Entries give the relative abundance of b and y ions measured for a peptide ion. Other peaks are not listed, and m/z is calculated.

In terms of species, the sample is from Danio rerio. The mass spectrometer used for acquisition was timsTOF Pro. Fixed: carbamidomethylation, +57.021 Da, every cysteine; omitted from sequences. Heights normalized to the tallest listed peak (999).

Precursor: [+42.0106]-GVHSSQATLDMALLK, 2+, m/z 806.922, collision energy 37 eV
(260.197, 643) "y2"
(336.167, 796) "b3"
(373.281, 474) "y3"
(444.318, 423) "y4"
(575.359, 999) "y5"
(638.289, 372) "b6"
(690.385, 372) "y6"
(803.470, 593) "y7"
(904.517, 372) "y8"
(975.554, 948) "y9"
(1169.526, 762) "b11"
(1190.645, 847) "y11"
(1277.677, 203) "y12"

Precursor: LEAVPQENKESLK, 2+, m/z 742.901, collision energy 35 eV
(243.134, 98) "b2"
(314.171, 999) "b3"
(413.239, 588) "b4"
(604.366, 323) "y5"
(718.409, 235) "y6"
(847.452, 685) "y7"
(975.511, 255) "y8"
(1072.563, 450) "y9"
(1171.632, 98) "y10"

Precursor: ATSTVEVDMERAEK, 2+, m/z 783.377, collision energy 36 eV
(347.193, 431) "y3"
(361.172, 405) "b4"
(460.240, 439) "b5"
(503.294, 396) "y4"
(589.283, 181) "b6"
(632.336, 370) "y5"
(688.351, 77) "b7"
(763.377, 422) "y6"
(803.378, 999) "b8"
(878.404, 491) "y7"
(977.472, 327) "y8"
(1106.515, 542) "y9"
(1205.583, 224) "y10"
(1219.562, 86) "b11"
(1306.631, 250) "y11"

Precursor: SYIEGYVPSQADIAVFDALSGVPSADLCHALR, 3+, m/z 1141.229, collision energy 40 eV
(251.103, 459) "b2"
(364.187, 999) "b3"
(493.229, 510) "b4"
(550.251, 530) "b5"
(570.285, 377) "y10(2+)"
(691.846, 245) "y13(2+)"
(713.314, 367) "b6"
(769.414, 112) "y6"
(812.383, 795) "b7"
(914.954, 510) "y17(2+)"
(1114.062, 642) "y21(2+)"
(1139.563, 92) "y10"
(1213.610, 449) "y23(2+)"
(1305.653, 469) "y25(2+)"
(1355.187, 102) "y26(2+)"
(1465.229, 112) "y28(2+)"

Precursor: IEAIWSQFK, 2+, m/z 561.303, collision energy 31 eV
(243.134, 157) "b2"
(294.181, 84) "y2"
(314.171, 222) "b3"
(422.240, 154) "y3"
(427.255, 41) "b4"
(509.272, 498) "y4"
(613.334, 22) "b5"
(695.351, 153) "y5"
(700.366, 11) "b6"
(808.435, 91) "y6"
(828.425, 36) "b7"
(879.472, 999) "y7"
(1008.515, 137) "y8"

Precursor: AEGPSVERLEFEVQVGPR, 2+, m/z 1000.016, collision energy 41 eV
(272.172, 999) "y2"
(541.262, 175) "b6"
(556.320, 386) "y5"
(655.389, 701) "y6"
(670.304, 561) "b7"
(826.405, 561) "b8"
(931.500, 158) "y8"
(939.489, 648) "b9"
(1068.532, 491) "b10"
(1173.626, 193) "y10"
(1329.727, 158) "y11"